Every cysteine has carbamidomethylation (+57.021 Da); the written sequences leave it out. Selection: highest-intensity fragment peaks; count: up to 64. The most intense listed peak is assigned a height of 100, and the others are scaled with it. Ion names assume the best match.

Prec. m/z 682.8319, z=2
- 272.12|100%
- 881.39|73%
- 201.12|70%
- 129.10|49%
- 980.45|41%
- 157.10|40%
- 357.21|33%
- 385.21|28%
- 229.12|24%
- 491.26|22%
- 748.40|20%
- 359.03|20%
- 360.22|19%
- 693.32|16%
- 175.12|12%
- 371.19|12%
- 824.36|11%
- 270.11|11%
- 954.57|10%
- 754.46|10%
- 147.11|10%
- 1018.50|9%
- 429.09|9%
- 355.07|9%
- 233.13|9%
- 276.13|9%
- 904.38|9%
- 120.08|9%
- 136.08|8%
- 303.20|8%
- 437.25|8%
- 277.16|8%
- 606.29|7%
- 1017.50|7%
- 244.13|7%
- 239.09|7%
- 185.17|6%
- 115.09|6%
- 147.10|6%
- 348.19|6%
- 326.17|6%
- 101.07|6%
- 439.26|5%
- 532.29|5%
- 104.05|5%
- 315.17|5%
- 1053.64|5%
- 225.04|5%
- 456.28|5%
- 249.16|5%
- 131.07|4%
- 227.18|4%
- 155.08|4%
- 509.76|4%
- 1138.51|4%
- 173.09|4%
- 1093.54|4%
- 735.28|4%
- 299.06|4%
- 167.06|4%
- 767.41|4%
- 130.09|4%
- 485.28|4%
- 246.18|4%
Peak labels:
y1: 147.11
y2: 246.18
y3: 303.20
y4: 360.22
y5: 491.26
y6: 606.29
y7: 693.32
y8: 824.36
y9: 881.39
y10: 980.45
y11: 1093.54
b2: 157.10
b3: 272.12
b4: 385.21
y1-NH3: 130.09
a2: 129.10
a3: 244.13
a4: 357.21
int(DI-CO): 201.12
int(DI): 229.12
immonium M: 104.05
Possible sequences:
* GVDIVGMSDMGGVK 0.99
Modifications: none | Elemental formula: C56H97N15O20S2 | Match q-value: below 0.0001 | From protein: Uncharacterized protein (CHLRE_05g233050v5, A8JG73) | Order not shown by the fragments: G1-V2
Likely interfering peptide: GKEQGGPLPYPGDPVDVYR, 3+, precursor 682.01. Ions: y1 175.12, b3 315.17, y3 437.25, y6 748.40, b8 767.41, y9 1017.50

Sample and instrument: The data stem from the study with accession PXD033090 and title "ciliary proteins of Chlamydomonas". Sample organism: Chlamydomonas reinhardtii. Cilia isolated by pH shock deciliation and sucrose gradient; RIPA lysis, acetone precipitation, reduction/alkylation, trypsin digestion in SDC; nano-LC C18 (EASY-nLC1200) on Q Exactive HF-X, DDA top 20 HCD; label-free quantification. Recorded for this sample: strain: 21gr (CC-1690, mt+); genotype: wild type; material: cilia. Digestion enzyme: trypsin. MS/MS fragmentation: HCD.